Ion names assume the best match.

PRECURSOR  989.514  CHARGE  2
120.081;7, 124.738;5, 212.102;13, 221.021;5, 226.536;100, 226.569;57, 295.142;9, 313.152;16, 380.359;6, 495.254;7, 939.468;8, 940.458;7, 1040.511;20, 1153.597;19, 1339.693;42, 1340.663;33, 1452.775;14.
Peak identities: 120.081 Imm-F; 295.142 int PNT-H2O; 313.152 int PNT; 939.468 y8; 1040.511 y9; 1153.597 y10; 1339.693 y11; 1452.775 y12
Peptide: VNPNTIWITGEFFGVQR, 90%
Molecular formula: C92H136N24O25 | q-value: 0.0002 | Protein: K Homology domain-containing protein (FOMPIDRAFT_148739, S8EG84) | Residues: 282-298 | Observed mass: 1977.013 Da

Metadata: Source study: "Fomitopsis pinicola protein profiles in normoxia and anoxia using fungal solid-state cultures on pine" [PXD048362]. Sample species: Fomitopsis pinicola. The proteins underwent trypsin digestion. Measurements were performed with Orbitrap Exploris 480 as the instrument.